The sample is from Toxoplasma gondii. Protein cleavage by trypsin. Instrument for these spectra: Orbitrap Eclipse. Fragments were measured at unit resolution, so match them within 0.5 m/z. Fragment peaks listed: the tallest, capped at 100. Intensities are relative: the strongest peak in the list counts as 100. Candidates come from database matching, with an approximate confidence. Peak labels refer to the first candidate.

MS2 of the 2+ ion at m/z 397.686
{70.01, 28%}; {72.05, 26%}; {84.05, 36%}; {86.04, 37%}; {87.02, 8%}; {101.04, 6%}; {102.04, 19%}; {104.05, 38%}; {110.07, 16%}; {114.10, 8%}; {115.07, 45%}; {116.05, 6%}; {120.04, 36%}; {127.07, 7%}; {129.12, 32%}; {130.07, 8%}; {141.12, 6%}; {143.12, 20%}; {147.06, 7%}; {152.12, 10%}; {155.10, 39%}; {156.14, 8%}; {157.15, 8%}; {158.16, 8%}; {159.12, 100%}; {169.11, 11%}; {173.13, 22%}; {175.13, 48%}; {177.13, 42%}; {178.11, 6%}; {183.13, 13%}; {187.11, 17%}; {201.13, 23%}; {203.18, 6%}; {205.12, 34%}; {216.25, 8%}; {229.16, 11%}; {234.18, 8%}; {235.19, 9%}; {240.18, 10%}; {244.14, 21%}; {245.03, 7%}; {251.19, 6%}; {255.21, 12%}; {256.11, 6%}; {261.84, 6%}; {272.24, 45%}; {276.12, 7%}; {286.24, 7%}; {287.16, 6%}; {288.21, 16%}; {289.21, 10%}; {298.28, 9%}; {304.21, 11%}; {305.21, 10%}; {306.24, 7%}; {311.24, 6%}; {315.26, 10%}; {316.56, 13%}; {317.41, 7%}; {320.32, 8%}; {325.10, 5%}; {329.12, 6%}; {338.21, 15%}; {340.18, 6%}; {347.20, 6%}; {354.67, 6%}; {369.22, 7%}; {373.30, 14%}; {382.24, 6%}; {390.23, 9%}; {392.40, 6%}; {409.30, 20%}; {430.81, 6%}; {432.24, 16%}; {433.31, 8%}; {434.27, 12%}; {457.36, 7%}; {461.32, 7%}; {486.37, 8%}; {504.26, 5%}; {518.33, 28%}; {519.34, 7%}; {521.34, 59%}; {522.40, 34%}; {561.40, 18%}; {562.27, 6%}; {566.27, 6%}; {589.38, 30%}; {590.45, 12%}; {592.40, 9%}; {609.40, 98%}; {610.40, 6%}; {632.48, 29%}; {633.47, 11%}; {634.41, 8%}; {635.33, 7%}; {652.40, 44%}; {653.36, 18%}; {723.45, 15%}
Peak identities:
- imm(M), 104.05
- a2, 115.07
- b2, 143.12
- y1-NH3, 158.16
- y1, 175.13
- y2-H2O, 288.21
- y3, 434.27
- y4-NH3, 504.26
- y4, 521.34
- y5, 652.40
- y5 M+1, 653.36
- y6, 723.45
Candidate sequences:
#1 AAMSQMR | confident, 99%
Mods: none
Intensity explained: 20%
Protein match: Uncharacterized protein (TGME49_266630, A0A125YLZ6)
Position in protein: 291-297
Taxon: Toxoplasma gondii
Measured neutral mass: 793.357 Da
Residues the ladder does not order: Q5-M6